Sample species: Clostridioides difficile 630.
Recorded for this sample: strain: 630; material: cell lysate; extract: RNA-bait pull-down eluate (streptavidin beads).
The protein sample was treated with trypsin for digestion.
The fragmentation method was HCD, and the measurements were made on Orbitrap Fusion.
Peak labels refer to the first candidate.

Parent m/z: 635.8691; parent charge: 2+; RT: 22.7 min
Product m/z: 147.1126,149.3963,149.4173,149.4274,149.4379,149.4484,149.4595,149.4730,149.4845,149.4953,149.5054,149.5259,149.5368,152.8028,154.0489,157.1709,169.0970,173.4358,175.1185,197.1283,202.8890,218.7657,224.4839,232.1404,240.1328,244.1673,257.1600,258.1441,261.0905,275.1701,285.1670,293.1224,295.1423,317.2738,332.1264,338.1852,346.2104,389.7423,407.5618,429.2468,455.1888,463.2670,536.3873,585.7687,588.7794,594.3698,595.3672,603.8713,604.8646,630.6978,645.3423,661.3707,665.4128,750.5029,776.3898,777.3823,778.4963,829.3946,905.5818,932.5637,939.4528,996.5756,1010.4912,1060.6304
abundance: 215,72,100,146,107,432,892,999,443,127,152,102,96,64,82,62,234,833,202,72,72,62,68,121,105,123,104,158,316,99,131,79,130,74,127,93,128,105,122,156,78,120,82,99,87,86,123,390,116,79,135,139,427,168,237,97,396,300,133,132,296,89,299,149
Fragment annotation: 147.1126 y1, 257.1600 y2-H2O, 258.1441 y2-NH3, 275.1701 y2, 285.1670 b2, 346.2104 y3, 429.2468 y4-CH4SO, 463.2670 b8++, 594.3698 b5, 603.8713 precursor-CH4SO++, 665.4128 b6, 750.5029 a7, 778.4963 b7, 932.5637 b9-CH4SO, 996.5756 b9, 1060.6304 b10-CH4SO
Possible sequences:
  QRVPLAIM[+15.9949]AQK (confidence 99%)
Molecular formula: C55H99N17O15S | Calculated monoisotopic mass: 1269.7227 Da | Precursor error: +0.7 ppm | Matched intensity: 24% | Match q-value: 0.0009 | From protein: Aldehyde-alcohol dehydrogenase (adhE1, Q184F6) | Position in protein: 50-60 | Order taken from the database: Q1-R2, V3-L5